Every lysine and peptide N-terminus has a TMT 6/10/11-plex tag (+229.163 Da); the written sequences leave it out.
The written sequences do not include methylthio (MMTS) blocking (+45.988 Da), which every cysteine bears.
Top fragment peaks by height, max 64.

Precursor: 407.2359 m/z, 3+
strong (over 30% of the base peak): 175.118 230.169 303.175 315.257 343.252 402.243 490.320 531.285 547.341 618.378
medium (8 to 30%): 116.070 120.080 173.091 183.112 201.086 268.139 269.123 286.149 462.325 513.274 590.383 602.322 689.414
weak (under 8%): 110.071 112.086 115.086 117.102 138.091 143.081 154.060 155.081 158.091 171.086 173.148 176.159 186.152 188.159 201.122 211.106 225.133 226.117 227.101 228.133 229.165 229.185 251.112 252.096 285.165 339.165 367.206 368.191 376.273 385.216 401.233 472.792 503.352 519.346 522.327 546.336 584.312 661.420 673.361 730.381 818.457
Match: LFGAAEVQR (confidence 99%)
Precursor mass error: -5.3 ppm; Cleavages seen: 8 of 8; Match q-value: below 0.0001; Observed mass: 1218.686 Da; Residues whose order the peaks leave open: none
Assignments: 112.09 -> R-NH3 immonium, 115.09 -> internal AA-CO, 120.08 -> F immonium, 143.08 -> internal AA, 158.09 -> y1-NH3, 173.09 -> internal AE-CO, 175.12 -> y1, 201.09 -> internal AE, 228.13 -> internal VQ, 230.17 -> tag ion, 285.17 -> y2-H2O, 286.15 -> y2-NH3, 303.18 -> y2, 315.26 -> a1, 343.25 -> b1, 385.22 -> y3-NH3, 401.23 -> precursor-H2O 3+, 402.24 -> y3, 462.33 -> a2, 490.32 -> b2, 513.27 -> y4-H2O, 519.35 -> a3, 531.29 -> y4, 547.34 -> b3, 584.31 -> y5-H2O, 590.38 -> a4, 602.32 -> y5, 618.38 -> b4, 661.42 -> a5, 673.36 -> y6, 689.41 -> b5, 730.38 -> y7, 818.46 -> b6

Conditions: Organisms in this study: Mus musculus and Rattus norvegicus. The enzyme used for digestion was trypsin. Which instrument? Q Exactive HF.